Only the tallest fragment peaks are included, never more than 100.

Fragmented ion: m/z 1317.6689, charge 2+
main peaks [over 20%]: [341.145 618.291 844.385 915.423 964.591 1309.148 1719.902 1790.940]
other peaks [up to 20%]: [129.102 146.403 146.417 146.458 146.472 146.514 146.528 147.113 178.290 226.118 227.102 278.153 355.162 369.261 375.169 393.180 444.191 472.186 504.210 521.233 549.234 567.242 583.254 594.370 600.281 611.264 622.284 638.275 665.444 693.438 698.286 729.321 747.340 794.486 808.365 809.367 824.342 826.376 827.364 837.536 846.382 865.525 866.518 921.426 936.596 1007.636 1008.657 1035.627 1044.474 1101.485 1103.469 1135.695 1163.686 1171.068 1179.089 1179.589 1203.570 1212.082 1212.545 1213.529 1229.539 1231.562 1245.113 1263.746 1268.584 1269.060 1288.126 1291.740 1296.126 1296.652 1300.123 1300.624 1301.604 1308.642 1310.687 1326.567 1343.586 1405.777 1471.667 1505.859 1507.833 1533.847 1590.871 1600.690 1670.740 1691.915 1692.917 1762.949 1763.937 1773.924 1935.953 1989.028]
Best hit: VLRPQVTAVAQQNQGEAPEPQDMK, 0.99
Chemical formula: C111H184N34O38S
Share of listed intensity explained: 78%
Bond coverage: 20 of 23
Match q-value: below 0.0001
Protein: Cytoplasmic dynein 1 heavy chain 1 (Dync1h1, Q9JHU4)
Position in protein: 481-504
Organism: Mus musculus
Precursor neutral mass: 2633.323 Da
Stretches of unproven order: V1-R3, P4-Q5
Peak assignments: y_1-H2O = 129.102, y_1 = 147.113, int PQ = 226.118, int PE = 227.102, y_2 = 278.153, int PQD = 341.145, int EPQ = 355.162, b_3 = 369.261, y_3-H2O = 375.169, y_3 = 393.180, int PQDM = 472.186, y_4-NH3 = 504.210, y_4 = 521.233, int PEPQD = 567.242, b_5 = 594.370, y_5-H2O = 600.281, y_5 = 618.291, a_6 = 665.444, b_6 = 693.438, y_6-H2O = 729.321, y_6 = 747.340, b_7 = 794.486, y_7-H2O = 826.376, y_7-NH3 = 827.364, y_7 = 844.385, b_8 = 865.525, y_8 = 915.423, a_9 = 936.596, b_9 = 964.591, a_10 = 1007.636, b_10 = 1035.627, y_9 = 1044.474, y_10 = 1101.485, a_11 = 1135.695, b_11 = 1163.686, b_22^2+ = 1179.089, b_22^2+ isotope = 1179.589, y_11 = 1229.539, a_12 = 1263.746, b_12 = 1291.740, precursor-NH3^2+ = 1309.148, y_12-NH3 = 1326.567, y_12 = 1343.586, b_13 = 1405.777, a_14 = 1505.859, b_14 = 1533.847, b_15 = 1590.871, y_15 = 1670.740, a_16 = 1691.915, a_16 isotope = 1692.917, b_16 = 1719.902, a_17 = 1762.949, b_17-NH3 = 1773.924, b_17 = 1790.940

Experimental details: Sample organism: Mus musculus. Conditions of this sample: material: chromatoid body from testis; genotype: control (Smg6 floxed, Ngn3-Cre negative); extract: DDX4 immunoprecipitation (chromatoid body isolation). Peptides were produced with trypsin as the protease. MS/MS on LTQ Orbitrap Elite, fragmentation by HCD.